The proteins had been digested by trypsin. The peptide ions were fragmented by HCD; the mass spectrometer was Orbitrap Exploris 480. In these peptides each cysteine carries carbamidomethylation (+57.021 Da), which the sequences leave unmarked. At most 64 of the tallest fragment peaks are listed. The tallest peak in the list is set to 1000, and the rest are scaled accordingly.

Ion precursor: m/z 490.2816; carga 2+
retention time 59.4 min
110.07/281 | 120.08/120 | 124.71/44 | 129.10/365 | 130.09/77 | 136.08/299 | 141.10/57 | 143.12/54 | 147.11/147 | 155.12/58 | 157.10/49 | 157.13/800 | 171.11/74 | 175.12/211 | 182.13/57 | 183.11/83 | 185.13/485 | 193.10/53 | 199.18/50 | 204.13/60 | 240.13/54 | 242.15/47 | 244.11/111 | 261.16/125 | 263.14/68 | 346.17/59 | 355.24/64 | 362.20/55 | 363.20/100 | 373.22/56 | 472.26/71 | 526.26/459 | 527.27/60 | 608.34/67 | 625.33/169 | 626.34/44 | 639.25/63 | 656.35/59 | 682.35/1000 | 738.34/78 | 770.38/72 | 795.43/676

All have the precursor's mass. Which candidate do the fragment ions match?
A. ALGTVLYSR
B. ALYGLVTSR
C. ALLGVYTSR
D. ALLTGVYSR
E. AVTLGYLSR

Best fit: C

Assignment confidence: almost certain, 99%
Assigned peaks:
129.10  GV-CO internal
136.08  immonium Y
143.12  LG-CO internal
157.10  GV internal
157.13  a2
171.11  LG internal
175.12  y1
185.13  b2
263.14  VY internal
346.17  y3-NH3
355.24  b4
363.20  y3
526.26  y4
625.33  y5
682.35  y6
795.43  y7